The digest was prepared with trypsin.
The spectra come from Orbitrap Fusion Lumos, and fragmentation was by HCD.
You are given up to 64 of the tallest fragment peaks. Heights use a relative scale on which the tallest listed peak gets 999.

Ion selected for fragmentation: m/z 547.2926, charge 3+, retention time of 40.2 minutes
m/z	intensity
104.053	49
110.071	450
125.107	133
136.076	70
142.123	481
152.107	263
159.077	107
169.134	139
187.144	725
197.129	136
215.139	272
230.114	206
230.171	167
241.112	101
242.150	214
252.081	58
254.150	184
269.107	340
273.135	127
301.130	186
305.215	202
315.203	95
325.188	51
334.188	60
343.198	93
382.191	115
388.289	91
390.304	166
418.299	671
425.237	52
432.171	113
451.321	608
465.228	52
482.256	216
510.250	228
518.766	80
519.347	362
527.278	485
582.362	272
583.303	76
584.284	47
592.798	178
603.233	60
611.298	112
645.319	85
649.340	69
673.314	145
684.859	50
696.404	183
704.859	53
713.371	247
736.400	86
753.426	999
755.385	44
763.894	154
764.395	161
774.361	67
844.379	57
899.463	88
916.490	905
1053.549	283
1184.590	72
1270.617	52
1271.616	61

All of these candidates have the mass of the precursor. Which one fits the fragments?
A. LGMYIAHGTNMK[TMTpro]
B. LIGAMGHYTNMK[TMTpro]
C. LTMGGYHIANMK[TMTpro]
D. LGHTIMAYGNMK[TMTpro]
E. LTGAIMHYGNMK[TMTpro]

Select E (LTGAIMHYGNMK[TMTpro]).

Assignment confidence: 99%
Peak identities: {"451.321": "y1", "582.362": "y2", "696.404": "y3", "753.426": "y4", "916.490": "y5", "1053.549": "y6", "527.278": "y6^2+", "1184.590": "y7", "592.798": "y7^2+", "649.340": "y8^2+", "684.859": "y9^2+", "713.371": "y10^2+", "763.894": "y11^2+", "215.139": "b2", "343.198": "b4", "736.400": "y4-NH3", "899.463": "y5-NH3", "518.766": "y6-NH3^2+", "584.284": "y7-NH3^2+", "704.859": "y10-NH3^2+", "755.385": "y11-NH3^2+", "197.129": "b2-H2O", "254.150": "b3-H2O", "325.188": "b4-H2O", "187.144": "a2", "315.203": "a4", "159.077": "TG internal", "230.114": "TGA internal", "241.112": "MH-CO internal", "242.150": "GAI internal", "269.107": "MH internal", "273.135": "HY-CO internal", "301.130": "HY internal", "382.191": "IMH internal", "432.171": "MHY internal", "104.053": "immonium M", "110.071": "immonium H", "136.076": "immonium Y", "305.215": "cleaved tag", "764.395": "y11^2+ 13C"}